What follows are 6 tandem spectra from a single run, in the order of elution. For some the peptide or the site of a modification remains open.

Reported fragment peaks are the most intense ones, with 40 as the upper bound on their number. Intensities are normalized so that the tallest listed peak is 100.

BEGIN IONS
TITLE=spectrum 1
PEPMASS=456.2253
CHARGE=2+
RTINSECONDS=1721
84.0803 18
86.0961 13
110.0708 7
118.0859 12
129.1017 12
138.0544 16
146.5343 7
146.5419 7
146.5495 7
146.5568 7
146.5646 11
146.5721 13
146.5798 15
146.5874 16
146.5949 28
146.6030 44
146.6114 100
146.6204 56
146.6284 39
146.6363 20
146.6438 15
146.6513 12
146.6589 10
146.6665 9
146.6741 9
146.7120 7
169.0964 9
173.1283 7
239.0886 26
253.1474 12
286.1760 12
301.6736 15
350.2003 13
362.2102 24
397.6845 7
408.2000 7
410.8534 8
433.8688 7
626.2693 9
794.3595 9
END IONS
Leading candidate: not identified

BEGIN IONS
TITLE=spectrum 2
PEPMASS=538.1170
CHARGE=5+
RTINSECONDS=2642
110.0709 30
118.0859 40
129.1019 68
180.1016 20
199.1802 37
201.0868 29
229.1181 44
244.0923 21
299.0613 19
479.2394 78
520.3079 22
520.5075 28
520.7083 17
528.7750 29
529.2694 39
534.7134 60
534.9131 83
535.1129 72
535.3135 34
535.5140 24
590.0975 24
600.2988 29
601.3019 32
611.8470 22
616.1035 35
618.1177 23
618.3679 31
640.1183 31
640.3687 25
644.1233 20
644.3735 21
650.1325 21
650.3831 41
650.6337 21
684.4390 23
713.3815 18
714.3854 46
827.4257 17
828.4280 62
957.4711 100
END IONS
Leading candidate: unassigned

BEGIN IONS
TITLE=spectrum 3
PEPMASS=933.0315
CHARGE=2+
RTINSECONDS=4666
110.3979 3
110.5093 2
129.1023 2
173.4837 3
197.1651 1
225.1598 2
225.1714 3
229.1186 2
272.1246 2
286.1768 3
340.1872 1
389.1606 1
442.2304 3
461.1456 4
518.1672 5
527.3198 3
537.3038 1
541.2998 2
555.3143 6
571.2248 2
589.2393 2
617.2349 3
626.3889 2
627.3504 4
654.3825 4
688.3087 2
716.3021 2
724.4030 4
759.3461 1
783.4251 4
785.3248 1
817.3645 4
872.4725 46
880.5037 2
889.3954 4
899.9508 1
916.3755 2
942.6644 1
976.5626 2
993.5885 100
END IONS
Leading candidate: unidentified

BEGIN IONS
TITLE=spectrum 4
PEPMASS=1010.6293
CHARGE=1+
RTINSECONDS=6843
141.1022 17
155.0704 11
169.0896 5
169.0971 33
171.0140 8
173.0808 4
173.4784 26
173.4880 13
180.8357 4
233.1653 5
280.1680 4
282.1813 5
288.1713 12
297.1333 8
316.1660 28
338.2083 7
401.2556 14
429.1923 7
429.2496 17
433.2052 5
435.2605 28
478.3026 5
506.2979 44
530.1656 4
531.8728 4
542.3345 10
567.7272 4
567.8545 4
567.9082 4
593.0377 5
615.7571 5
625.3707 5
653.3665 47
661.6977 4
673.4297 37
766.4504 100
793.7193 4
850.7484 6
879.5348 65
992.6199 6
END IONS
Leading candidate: (pyro)-QILPAFILL - 95%
Modified residues: cyclisation to pyroglutamate on the N-terminus
Calculated monoisotopic mass: 1009.6212 Da
Fragment annotation: PA-CO internal at 141.1022 | PA internal at 169.0971 | LPA internal at 282.1813 | PAF internal at 316.1660 | b3 at 338.2083 | LPAF internal at 429.2496 | b4 at 435.2605 | a5 at 478.3026 | b5 at 506.2979 | PAFIL internal at 542.3345 | a6 at 625.3707 | b6 at 653.3665 | y6 at 673.4297 | b7 at 766.4504 | b8 at 879.5348 | prec-H2O at 992.6199

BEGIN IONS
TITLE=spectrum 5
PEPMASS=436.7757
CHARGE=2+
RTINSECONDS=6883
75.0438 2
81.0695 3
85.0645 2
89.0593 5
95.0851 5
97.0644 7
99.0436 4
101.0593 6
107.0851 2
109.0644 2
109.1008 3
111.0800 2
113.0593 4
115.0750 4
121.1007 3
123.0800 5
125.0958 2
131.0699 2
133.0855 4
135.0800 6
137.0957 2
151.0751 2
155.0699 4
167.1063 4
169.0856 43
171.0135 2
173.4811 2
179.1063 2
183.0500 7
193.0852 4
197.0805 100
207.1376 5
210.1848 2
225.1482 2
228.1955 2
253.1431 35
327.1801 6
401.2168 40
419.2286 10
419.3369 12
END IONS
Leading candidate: no confident match

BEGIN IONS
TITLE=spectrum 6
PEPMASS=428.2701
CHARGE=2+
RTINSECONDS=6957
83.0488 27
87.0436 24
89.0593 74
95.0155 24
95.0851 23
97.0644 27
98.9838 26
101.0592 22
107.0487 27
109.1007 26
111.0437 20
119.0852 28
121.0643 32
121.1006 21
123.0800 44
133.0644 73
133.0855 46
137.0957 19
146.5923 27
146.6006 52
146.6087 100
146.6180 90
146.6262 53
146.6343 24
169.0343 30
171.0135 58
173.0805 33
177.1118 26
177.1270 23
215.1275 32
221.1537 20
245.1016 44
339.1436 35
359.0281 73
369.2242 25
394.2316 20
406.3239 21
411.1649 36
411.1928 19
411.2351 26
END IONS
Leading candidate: unassigned

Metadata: The biological source of the sample is Homo sapiens. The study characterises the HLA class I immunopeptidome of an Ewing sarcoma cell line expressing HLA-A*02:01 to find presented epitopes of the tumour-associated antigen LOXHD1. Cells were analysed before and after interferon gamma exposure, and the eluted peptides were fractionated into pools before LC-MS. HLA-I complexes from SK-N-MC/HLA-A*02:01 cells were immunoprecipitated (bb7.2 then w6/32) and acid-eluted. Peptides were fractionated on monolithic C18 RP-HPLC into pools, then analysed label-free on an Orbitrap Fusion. Enzyme: none (no digestion step). Instrument and fragmentation method: Orbitrap Fusion, HCD.